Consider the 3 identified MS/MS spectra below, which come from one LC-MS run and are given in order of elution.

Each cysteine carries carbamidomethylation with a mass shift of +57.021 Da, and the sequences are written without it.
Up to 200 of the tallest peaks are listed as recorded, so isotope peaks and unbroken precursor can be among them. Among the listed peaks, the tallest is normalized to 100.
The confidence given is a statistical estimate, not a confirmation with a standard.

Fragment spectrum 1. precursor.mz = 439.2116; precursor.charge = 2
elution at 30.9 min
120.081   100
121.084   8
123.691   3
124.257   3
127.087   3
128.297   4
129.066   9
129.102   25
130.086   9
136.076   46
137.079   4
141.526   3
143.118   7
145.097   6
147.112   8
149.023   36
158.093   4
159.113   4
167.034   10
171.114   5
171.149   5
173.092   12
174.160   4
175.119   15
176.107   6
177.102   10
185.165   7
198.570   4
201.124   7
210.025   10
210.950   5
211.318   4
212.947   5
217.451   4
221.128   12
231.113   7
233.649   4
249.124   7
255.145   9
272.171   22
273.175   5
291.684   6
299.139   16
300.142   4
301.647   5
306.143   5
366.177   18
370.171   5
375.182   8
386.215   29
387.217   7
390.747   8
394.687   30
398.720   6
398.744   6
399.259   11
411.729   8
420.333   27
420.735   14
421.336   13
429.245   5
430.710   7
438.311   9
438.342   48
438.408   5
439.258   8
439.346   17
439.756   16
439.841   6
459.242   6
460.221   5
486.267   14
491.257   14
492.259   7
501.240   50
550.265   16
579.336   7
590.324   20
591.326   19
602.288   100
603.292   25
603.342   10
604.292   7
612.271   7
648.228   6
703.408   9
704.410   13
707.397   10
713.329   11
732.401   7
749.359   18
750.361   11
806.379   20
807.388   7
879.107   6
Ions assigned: 175.12 y(1); 272.17 y(2); 386.22 y(3); 501.24 y(4); 602.29 y(5); 301.65 y(5) 2+; 749.36 y(6); 375.18 y(6) 2+; 806.38 y(7); 129.07 b(2); 158.09 y(1)-NH3; 255.15 y(2)-NH3; 366.18 y(6)-H2O 2+; 394.69 y(7)-H2O 2+; 221.13 internal FT-CO; 231.11 internal FT-H2O; 249.12 internal FT; 306.14 internal GFT; 120.08 Imm-F; 121.08 Imm-F M+1; 273.18 y(2) M+1; 387.22 y(3) M+1; 603.29 y(5) M+1; 604.29 y(5) M+2; 750.36 y(6) M+1; 807.39 y(7) M+1
Top hit: AGFTDNPR
Probability: 0.99

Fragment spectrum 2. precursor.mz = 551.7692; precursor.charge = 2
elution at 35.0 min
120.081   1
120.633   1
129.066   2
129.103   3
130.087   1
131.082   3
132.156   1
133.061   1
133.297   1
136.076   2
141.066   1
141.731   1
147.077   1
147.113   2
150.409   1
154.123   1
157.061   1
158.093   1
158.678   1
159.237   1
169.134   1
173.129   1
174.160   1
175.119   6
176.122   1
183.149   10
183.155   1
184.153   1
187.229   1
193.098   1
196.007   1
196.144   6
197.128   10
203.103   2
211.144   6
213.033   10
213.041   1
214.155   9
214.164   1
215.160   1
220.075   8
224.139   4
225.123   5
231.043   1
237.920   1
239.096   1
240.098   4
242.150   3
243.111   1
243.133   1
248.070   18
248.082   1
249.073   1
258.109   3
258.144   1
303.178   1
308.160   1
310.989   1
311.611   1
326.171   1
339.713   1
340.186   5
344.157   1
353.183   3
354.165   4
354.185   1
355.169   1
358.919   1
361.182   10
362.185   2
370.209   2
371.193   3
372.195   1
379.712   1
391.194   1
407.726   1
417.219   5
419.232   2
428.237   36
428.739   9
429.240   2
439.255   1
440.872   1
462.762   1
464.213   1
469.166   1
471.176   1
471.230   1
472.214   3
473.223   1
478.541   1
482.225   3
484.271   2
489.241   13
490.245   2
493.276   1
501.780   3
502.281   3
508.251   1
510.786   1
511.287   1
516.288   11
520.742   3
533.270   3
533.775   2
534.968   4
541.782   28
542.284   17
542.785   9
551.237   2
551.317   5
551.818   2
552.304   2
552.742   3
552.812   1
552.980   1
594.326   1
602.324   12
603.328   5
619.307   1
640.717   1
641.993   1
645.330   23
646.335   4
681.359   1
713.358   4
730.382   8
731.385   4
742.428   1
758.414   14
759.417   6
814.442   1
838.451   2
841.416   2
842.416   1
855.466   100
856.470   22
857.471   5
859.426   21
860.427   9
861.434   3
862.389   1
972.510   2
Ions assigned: 175.12 y(1); 303.18 y(2); 417.22 y(3); 516.29 y(4); 645.33 y(5); 758.41 y(6); 379.71 y(6) 2+; 855.47 y(7); 428.24 y(7) 2+; 508.25 y(8) 2+; 248.07 b(2); 158.09 y(1)-NH3; 419.23 y(7)-H2O 2+; 220.08 a(2); 183.15 internal PL-CO; 211.14 internal PL; 225.12 internal LE-H2O; 243.11 internal NQ; 243.13 internal LE; 340.19 internal PLE; 439.26 internal PLEV; 681.36 internal PLEVNQ; 176.12 y(1) M+1; 184.15 internal PL-CO M+1; 249.07 b(2) M+1; 428.74 y(7) 2+ M+1; 429.24 y(7) 2+ M+2; 646.34 y(5) M+1; 759.42 y(6) M+1; 856.47 y(7) M+1; 857.47 y(7) M+2
Top hit: SCPLEVNQR
Probability: 0.99
Probable second peptide in the scan: QLEQLQGER (2+, m/z 550.79): 242.15 b(2); 361.18 y(3); 371.19 b(3); 489.24 y(4); 602.32 y(5); 730.38 y(6); 859.43 y(7); 972.51 y(8)

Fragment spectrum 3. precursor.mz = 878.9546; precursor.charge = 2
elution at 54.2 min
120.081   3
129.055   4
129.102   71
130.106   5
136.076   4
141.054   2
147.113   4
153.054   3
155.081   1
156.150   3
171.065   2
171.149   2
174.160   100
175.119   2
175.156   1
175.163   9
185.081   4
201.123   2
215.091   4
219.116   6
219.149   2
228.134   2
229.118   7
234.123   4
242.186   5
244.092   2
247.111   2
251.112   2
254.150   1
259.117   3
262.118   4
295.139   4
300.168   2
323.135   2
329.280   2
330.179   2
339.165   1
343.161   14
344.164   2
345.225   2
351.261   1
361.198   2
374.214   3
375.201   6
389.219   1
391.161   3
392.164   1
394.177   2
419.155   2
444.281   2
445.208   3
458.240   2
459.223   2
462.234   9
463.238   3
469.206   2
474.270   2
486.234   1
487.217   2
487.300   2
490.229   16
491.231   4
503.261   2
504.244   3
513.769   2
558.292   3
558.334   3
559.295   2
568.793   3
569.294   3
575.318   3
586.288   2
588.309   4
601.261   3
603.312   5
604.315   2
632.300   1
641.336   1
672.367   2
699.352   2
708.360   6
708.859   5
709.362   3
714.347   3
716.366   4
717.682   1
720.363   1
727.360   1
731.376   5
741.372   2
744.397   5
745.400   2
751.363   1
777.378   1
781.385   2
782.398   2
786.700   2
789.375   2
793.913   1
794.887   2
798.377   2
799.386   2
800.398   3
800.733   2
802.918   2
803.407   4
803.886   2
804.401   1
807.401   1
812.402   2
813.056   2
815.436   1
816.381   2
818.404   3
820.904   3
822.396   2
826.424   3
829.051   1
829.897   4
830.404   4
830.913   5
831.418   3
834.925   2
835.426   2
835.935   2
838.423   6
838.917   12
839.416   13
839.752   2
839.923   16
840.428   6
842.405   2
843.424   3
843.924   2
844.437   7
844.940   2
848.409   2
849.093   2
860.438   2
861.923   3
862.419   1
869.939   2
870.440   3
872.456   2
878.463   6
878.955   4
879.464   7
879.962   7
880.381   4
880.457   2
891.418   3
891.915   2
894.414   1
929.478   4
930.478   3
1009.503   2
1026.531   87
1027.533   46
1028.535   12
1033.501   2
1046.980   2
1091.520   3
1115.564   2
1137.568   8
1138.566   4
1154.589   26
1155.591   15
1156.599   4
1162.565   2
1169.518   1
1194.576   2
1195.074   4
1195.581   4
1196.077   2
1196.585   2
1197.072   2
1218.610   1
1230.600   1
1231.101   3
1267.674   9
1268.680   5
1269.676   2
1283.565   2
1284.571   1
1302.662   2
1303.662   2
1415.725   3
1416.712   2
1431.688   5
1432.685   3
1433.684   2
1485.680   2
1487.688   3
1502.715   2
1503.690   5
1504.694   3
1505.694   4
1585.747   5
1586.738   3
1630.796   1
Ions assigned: 175.12 y(1); 374.21 y(3); 487.30 y(4); 558.33 y(5); 744.40 y(7); 815.44 y(8); 872.46 y(9); 929.48 y(10); 1026.53 y(11); 513.77 y(11) 2+; 1154.59 y(12); 1267.67 y(13); 229.12 b(2); 343.16 b(3); 490.23 b(4); 603.31 b(5); 731.38 b(6); 1009.50 y(11)-NH3; 1137.57 y(12)-NH3; 568.79 y(12)-H2O 2+; 820.90 y(16)-NH3 2+; 586.29 b(5)-NH3; 714.35 b(6)-NH3; 201.12 a(2); 462.23 a(4); 575.32 a(5); 869.94 precursor-H2O 2+; 878.96 precursor 2+; 375.20 internal NFI; 389.22 internal FIQ; 391.16 internal ENF; 469.21 internal PGGAGE; 503.26 internal NFIQ; 504.24 internal ENFI; 120.08 Imm-F; 344.16 b(3) M+1; 392.16 internal ENF M+1; 463.24 a(4) M+1; 491.23 b(4) M+1; 569.29 y(12)-H2O 2+ M+1; 604.32 b(5) M+1; 745.40 y(7) M+1; 870.44 precursor-H2O 2+ M+1; 879.46 precursor 2+ M+1; 879.96 precursor 2+ M+2; 880.46 precursor 2+ M+3; 930.48 y(10) M+1; 1027.53 y(11) M+1; 1028.54 y(11) M+2; 1138.57 y(12)-NH3 M+1; 1155.59 y(12) M+1; 1156.60 y(12) M+2; 1268.68 y(13) M+1; 1269.68 y(13) M+2
Top hit: VENFIQPGGAGEALQAR
Probability: 0.99

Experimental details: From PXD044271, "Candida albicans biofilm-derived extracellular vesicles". The sample is from Candida albicans. Proteomic identification of proteins carried by extracellular vesicles isolated from 48-h biofilms of Candida albicans, used to study the vesicles' roles in caspofungin tolerance, biofilm detachment and proteolytic activity. The deposited run covers vesicles from strain SC5314. Biofilm EVs (20 µg protein) lysed in SDS with sonication, TCA precipitated, SP3 bead cleanup, DTT/IAA, Trypsin/Lys-C digestion; nanoLC (PepMap C18) coupled to Q Exactive, data-dependent MS/MS, Mascot search against Swiss-Prot Fungi. Sample details: strain: SC5314; material: biofilm-derived extracellular vesicles; medium: RPMI 1640 with HEPES; time: 48 h biofilm growth. Digestion: trypsin. These spectra were measured on Q Exactive HF.